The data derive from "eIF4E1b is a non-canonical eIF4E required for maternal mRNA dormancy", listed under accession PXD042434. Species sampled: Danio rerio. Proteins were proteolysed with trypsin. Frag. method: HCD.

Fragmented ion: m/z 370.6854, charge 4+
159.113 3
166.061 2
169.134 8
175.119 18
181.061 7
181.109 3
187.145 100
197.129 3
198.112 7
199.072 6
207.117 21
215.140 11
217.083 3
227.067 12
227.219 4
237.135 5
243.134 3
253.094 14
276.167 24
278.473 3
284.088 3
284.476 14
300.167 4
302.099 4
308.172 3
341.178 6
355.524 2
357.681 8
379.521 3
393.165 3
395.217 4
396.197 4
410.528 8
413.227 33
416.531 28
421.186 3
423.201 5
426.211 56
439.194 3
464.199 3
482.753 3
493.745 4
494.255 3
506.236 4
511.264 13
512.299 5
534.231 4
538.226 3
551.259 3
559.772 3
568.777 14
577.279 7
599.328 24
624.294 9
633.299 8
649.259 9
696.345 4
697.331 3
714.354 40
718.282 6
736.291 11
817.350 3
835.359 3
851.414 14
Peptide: TIEDGLHDSVHTR
Reliability: almost certain, 99%
Modifications: none
Formula: C61H98N20O23
Calculated monoisotopic mass: 1478.7114 Da
Intensity explained: 76%
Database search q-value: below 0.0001
Measured neutral mass: 1478.712 Da
Matched peaks: 175.119 y1, 187.145 a2, 197.129 b2-H2O, 198.112 y3-H2O++, 207.117 y3++, 215.140 b2, 237.135 VH internal, 243.134 IE internal, 253.094 HD internal, 276.167 y2, 284.088 EDG-H2O internal, 284.476 y7+++, 300.167 y5++, 302.099 EDG internal, 308.172 GLH internal, 341.178 y9+++, 357.681 y6++, 379.521 y10+++, 395.217 y3-H2O, 396.197 y3-NH3, 413.227 y3, 423.201 DGLH internal, 426.211 y7++, 439.194 HDSV internal, 482.753 y8++, 511.264 y9++, 512.299 y4, 559.772 y10-H2O++, 568.777 y10++, 599.328 y5, 624.294 y11-H2O++, 633.299 y11++, 696.345 y6-H2O, 697.331 y6-NH3, 714.354 y6, 851.414 y7